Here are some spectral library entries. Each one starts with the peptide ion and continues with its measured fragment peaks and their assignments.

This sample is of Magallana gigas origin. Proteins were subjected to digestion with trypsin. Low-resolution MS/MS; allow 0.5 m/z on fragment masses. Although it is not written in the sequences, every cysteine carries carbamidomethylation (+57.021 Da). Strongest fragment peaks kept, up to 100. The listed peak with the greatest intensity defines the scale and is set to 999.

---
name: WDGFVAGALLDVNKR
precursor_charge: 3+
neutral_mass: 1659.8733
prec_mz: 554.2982
Mz: [787.34,774.06,765.51,758.08,757.06,745.40,744.20,742.81,738.90,738.12,730.05,729.00,727.14,724.20,720.51,718.50,717.48,716.36,714.63,707.99,700.61,682.43,681.38,680.58,677.54,672.20,668.56,663.42,662.62,660.38,658.96,657.69,652.88,652.05,643.44,642.27,639.13,633.60,632.41,631.39,630.47,629.33,627.08,626.40,624.97,621.35,614.17,605.39,597.33,589.24,588.20,579.31,578.46,560.30,548.66,546.54,545.50,544.85,543.85,542.82,541.84,539.59,538.55,537.25,536.27,533.22,531.39,529.88,528.92,527.36,526.37,525.64,519.23,518.45,516.13,506.19,501.44,494.33,493.48,490.16,489.06,478.17,471.23,462.20,461.22,460.54,449.44,443.24,429.37,372.97,359.24,342.21,324.17,303.25,302.18,285.12,258.81,257.21,215.10,170.05]
intensity: [27,17,22,37,63,26,52,14,66,466,23,62,19,15,18,15,18,18,16,15,20,15,154,999,13,20,13,13,16,15,32,29,35,280,21,15,14,16,18,71,224,27,36,16,21,16,14,12,22,21,34,59,451,15,37,36,71,28,25,553,18,33,30,51,71,53,14,50,424,22,22,25,13,17,32,22,13,20,141,26,87,14,18,12,50,16,16,27,19,20,18,59,26,21,72,101,21,15,13,32]
ann: [null,null,null,null,null,null,null,null,null,"y14++",null,null,null,null,null,null,null,null,null,null,null,null,null,"y13++",null,null,null,null,null,null,null,null,null,"y12++",null,null,null,null,null,null,null,null,null,null,null,null,null,null,null,null,null,null,"y11++",null,null,null,null,null,null,null,null,null,null,null,null,null,null,null,"y10++",null,null,null,null,null,null,"b4",null,null,"y9++",null,null,null,null,null,null,null,null,null,null,null,null,null,null,null,"b2","y2-H2O or b2-NH3",null,null,null,null]
ID confidence: 0.99

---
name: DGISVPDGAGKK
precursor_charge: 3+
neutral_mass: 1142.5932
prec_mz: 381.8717
Mz: [732.46,673.38,672.43,616.42,615.44,563.34,562.35,561.33,560.48,549.31,548.34,547.31,545.38,536.36,535.38,521.09,520.04,517.32,516.34,514.64,504.40,502.27,496.21,487.34,486.43,477.91,476.46,473.14,471.94,465.98,457.55,454.33,444.36,442.46,441.49,440.25,436.33,434.61,432.35,430.71,429.91,428.50,420.66,376.10,375.23,373.40,372.45,370.91,369.96,366.63,365.61,364.54,363.43,362.59,360.74,359.53,356.31,355.23,353.13,349.62,345.49,343.62,342.53,341.18,336.90,331.22,330.15,324.70,322.56,302.36,288.38,286.23,268.20,260.36,258.22,247.22,246.24,240.18,230.49,220.61,219.18,216.22,215.16,213.23,205.24,202.16,201.13,199.19,188.16,187.15,185.20,174.15,173.13,171.18,147.15,129.21,120.20]
intensity: [14,10,19,12,18,23,117,409,12,38,82,265,11,11,13,10,29,105,27,13,10,13,11,21,117,19,18,15,54,13,24,16,11,12,16,21,13,11,35,17,999,13,14,19,85,68,283,24,91,22,13,30,38,21,14,16,12,25,11,13,12,15,28,10,108,14,15,18,11,12,19,81,42,12,42,36,11,66,11,16,37,13,90,14,35,15,141,15,12,113,12,22,170,13,15,13,12]
ann: [null,null,null,null,null,null,null,null,null,null,null,null,null,null,null,null,null,null,null,null,null,null,null,null,"y10++",null,null,null,null,null,null,null,null,null,null,null,null,null,null,null,"y9++",null,null,null,null,null,null,null,null,null,null,null,null,null,null,null,null,"b4-H2O",null,null,null,null,null,null,"y7++",null,null,null,null,null,null,"b3","b3-H2O",null,null,null,null,null,null,null,null,null,null,null,null,null,null,null,null,null,null,null,"b2",null,null,null,null]
ID confidence: 0.99